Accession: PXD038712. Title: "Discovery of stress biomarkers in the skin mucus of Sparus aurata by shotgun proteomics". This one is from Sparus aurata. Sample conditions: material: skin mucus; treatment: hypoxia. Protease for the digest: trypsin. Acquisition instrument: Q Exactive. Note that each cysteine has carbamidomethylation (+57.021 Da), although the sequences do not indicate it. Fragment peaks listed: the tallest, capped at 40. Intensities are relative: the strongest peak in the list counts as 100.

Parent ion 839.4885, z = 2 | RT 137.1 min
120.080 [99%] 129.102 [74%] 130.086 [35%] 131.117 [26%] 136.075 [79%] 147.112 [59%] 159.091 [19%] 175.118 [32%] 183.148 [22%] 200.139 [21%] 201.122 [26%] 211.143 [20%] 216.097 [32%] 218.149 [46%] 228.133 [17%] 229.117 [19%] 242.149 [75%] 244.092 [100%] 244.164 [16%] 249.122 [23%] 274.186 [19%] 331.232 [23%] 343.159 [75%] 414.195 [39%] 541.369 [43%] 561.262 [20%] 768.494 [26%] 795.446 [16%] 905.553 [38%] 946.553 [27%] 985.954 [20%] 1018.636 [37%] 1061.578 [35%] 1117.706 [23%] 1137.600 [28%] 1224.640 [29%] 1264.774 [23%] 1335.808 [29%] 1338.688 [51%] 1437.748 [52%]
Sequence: NEVAFVIHNLPIIAK 0.99
Modifications: none
Molecular formula: C79H128N20O20
Calculated mass: 1676.9614 Da
Backbone bonds with an ion: 11 of 14
Organism: Sparus aurata
Ion assignments:
| m/z | ion |
|---|---|
| 147.112 | y1 |
| 218.149 | y2 |
| 331.232 | y3 |
| 541.369 | y5 |
| 768.494 | y7 |
| 905.553 | y8 |
| 1018.636 | y9 |
| 1117.706 | y10 |
| 1264.774 | y11 |
| 1335.808 | y12 |
| 244.092 | b2 |
| 343.159 | b3 |
| 414.195 | b4 |
| 561.262 | b5 |
| 1137.600 | b10 |
| 129.102 | y1-H2O |
| 130.086 | y1-NH3 |
| 200.139 | y2-H2O |
| 201.122 | y2-NH3 |
| 216.097 | a2 |
| 183.148 | LP-CO internal |
| 211.143 | LP internal |
| 228.133 | NL internal |
| 229.117 | EV internal |
| 120.080 | imm F |